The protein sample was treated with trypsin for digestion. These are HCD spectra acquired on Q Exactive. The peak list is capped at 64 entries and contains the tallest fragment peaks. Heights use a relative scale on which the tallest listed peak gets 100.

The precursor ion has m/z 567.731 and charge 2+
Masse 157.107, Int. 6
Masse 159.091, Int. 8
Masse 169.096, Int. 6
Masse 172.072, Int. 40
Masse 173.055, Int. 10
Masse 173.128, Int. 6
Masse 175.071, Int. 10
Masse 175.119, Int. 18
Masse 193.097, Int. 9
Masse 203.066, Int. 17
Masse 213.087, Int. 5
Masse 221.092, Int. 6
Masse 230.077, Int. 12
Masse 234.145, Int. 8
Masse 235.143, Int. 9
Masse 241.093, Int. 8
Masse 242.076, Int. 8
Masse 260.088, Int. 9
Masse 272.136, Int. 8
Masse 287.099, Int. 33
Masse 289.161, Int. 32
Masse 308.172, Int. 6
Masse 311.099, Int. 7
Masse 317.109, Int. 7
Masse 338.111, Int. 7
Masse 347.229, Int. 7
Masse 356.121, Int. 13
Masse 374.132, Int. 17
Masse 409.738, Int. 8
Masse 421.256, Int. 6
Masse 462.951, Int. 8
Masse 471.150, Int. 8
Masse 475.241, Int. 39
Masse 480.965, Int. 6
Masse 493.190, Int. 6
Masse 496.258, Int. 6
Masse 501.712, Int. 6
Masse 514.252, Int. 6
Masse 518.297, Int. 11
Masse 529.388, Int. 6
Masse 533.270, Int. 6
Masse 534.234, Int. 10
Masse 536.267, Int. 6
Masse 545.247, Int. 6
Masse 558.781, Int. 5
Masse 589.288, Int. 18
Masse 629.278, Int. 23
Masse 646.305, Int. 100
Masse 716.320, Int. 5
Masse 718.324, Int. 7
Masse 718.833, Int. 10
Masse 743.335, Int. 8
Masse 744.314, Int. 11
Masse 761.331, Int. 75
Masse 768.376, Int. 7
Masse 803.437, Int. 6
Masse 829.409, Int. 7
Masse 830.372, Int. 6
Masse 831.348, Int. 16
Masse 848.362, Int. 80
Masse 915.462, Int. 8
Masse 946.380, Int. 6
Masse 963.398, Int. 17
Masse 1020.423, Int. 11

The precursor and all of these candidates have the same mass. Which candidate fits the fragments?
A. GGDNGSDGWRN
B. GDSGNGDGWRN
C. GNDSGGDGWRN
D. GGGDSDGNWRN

GGGDSDGNWRN (D). Count of matched b and y ions: 5 for A, 6 for B, 9 for C and 12 for D.

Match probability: 99%
Peaks accounted for: 646.305 -> y5, 848.362 -> y7, 761.331 -> y6, 172.072 -> b3, 475.241 -> y3, 287.099 -> b4, 289.161 -> y2, 629.278 -> y5-17, 589.288 -> y4, 203.066 -> internal DS, 374.132 -> b5, 963.398 -> y8, 831.348 -> y7-17, 356.121 -> b5-18, 230.077 -> internal GGD, 744.314 -> y6-17, 1020.423 -> y9, 175.071 -> internal DS-28, 173.055 -> internal GD, 260.088 -> internal GDS, 242.076 -> internal GDS-18, 272.136 -> y2-17, 471.150 -> b6-18, 743.335 -> y6-18, 159.091 -> imm(W), 317.109 -> internal GGDS, 946.380 -> y8-17, 501.712 -> b10(2+), 493.190 -> b10-17(2+), 514.252 -> internal GNWR